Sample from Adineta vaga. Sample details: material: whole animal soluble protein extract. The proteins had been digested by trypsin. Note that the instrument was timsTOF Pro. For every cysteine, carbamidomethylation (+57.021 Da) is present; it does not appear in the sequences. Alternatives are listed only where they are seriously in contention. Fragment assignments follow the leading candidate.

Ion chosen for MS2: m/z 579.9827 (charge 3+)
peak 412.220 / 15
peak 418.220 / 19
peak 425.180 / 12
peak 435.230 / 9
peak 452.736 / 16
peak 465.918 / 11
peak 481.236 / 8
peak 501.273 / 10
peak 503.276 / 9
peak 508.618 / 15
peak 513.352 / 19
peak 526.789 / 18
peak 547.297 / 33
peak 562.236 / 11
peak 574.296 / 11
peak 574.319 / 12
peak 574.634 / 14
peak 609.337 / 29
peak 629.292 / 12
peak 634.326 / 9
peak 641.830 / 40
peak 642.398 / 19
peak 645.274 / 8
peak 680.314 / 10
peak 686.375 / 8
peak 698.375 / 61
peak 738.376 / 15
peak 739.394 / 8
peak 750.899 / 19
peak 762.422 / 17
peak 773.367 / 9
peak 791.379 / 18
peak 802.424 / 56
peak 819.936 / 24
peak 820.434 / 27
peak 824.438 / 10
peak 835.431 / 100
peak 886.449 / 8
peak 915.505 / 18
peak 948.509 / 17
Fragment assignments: y4 513.352; y5 +E 642.398; y6 +C 802.424; y7 +L 915.505; y8^2 +H 526.789; y10^2 +TE 641.830; y11^2 +I 698.375; y11^3 465.918; y12^2 +K 762.422; y12^3 508.618; y13^2 +D 819.936; b6 686.375; b7^2 +H 412.220; y13^2+i 820.434
Best candidate: VDKITEHLCEPLRK
Reliability: 0.99
Mass error: +1.1 ppm
Bond coverage: 9 of 13